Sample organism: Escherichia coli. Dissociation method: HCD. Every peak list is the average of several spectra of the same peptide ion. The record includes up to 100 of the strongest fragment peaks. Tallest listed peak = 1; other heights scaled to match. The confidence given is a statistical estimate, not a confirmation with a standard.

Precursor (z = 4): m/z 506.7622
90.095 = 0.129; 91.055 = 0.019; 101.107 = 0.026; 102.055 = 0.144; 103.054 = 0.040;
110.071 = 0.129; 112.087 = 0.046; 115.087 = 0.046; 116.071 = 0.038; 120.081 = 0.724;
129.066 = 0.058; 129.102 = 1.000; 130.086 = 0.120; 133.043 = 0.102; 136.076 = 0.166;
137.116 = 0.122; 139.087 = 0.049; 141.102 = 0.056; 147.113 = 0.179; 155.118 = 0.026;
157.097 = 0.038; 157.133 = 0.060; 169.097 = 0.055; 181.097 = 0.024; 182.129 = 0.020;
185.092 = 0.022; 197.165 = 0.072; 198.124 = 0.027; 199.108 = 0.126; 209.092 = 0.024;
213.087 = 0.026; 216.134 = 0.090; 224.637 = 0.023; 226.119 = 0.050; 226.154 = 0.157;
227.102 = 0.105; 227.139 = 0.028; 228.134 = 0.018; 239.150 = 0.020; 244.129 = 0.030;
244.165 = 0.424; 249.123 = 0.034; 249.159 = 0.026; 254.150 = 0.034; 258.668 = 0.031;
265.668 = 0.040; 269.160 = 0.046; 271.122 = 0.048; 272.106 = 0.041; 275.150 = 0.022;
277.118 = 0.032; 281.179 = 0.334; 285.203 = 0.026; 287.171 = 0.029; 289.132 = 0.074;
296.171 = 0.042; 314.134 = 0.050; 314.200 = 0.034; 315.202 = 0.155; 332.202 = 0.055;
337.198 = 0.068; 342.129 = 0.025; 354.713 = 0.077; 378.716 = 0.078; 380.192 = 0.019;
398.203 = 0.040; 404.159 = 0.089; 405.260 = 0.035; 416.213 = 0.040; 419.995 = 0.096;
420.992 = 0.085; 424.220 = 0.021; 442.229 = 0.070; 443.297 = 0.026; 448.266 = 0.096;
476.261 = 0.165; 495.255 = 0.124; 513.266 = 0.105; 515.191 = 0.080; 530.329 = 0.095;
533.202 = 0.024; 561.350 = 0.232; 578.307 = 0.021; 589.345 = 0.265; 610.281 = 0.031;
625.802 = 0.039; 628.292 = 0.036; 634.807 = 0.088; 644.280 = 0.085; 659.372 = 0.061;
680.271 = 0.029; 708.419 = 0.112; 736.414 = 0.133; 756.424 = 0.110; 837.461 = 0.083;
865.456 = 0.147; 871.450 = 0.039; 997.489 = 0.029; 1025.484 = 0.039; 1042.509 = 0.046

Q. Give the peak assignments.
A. 147.11 is y1, 315.20 is y3, 443.30 is y4, 530.33 is y5, 265.67 is y5++, 756.42 is y7, 378.72 is y7++, 871.45 is y8, 157.10 is b2, 865.46 is b7, 1025.48 is b8, 634.81 is b10++, 130.09 is y1-NH3, 139.09 is b2-H2O, 296.17 is b3-NH3, 269.16 is b5-H2O++, 625.80 is b10-H2O++, 129.10 is a2, 285.20 is a3, 837.46 is a7, 997.49 is a8, 314.13 is int. EPS, 342.13 is int. DEP, 404.16 is int. C[+57.0215]KD, 424.22 is int. LFY, 442.23 is int. EPSK, 533.20 is int. C[+57.0215]KDE, 101.11 is imm(K), 102.06 is imm(E), 112.09 is imm(R-NH3), 120.08 is imm(F), 133.04 is imm(C(cam)), 136.08 is imm(Y)

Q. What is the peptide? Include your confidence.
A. VGRELFYC[+57.0215]KDEPSKPAK [95%]

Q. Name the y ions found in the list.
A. y1, y3, y4, y5, y7 and y8.

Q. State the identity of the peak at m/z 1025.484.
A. Identity of m/z 1025.484: b8 - the first 8 residues (VGRELFYC), charge 1+.

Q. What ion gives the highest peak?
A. That peak, m/z 129.102, is a2: the first 2 residues (VG), charge 1+, minus CO.